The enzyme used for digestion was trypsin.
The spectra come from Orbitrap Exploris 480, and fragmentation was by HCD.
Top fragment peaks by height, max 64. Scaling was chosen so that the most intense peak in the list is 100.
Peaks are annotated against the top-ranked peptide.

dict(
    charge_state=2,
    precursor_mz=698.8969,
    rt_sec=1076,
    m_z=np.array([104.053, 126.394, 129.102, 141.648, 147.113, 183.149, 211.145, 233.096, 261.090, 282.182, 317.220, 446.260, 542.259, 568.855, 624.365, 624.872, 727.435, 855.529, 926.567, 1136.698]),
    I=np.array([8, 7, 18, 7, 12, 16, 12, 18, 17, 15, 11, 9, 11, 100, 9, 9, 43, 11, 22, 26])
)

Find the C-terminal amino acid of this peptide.
K (lysine).

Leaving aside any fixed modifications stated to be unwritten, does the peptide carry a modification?
No, there is none to report.

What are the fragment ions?
104.05,imm(M)
129.10,y1-H2O
147.11,y1
183.15,int(PL-CO)
211.15,int(PL)
233.10,a2
261.09,b2
282.18,int(PLA)
317.22,y3
446.26,y4
542.26,b5
568.86,y11++
624.37,y12-H2O++
727.44,y7
855.53,y8
926.57,y9
1136.70,y11

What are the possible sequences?
- MEPLAKPAIEAVK (near certain, 99%)

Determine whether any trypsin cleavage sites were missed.
It has none.

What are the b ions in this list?
b2 and b5.

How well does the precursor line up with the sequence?
With a calculated m/z of 698.8971, the error comes to -0.2 ppm.

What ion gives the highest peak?
m/z 568.855 is y11++: the last 11 residues (PLAKPAIEAVK), charge 2+.